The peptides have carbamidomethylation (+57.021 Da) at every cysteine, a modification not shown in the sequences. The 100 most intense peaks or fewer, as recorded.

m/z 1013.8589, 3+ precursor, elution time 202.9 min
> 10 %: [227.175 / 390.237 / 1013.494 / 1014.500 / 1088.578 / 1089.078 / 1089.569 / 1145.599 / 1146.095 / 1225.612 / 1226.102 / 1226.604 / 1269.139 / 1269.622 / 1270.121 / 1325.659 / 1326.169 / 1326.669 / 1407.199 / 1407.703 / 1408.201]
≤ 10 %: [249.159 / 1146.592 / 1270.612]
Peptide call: ILYISCNPETLAANIAQLQDTHRIER
How sure: possible
Interpreted peaks: y19++ 1088.578, y20++ +N 1145.599, y21++ +C 1225.612, y22++ +S 1269.139, y23++ +I 1325.659, y24++ +Y 1407.199, b2+ +IL 227.175, b3+ +Y 390.237, y19++ iso1 1089.078, y20++ iso1 1146.095, y20++ iso2 1146.592, y23++ iso1 1326.169, y23++ iso2 1326.669, y24++ iso1 1407.703, y24++ iso2 1408.201

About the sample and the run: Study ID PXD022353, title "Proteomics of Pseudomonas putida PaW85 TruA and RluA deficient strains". Sample organism: Pseudomonas putida KT2440. Sample conditions: strain: PaW85 (KT2440 isogenic); material: whole cells; genotype: wild type; medium: M9 glucose + casamino acids; time: mid-log phase. The digesting enzyme was trypsin. Acquisition was done on LTQ Orbitrap XL.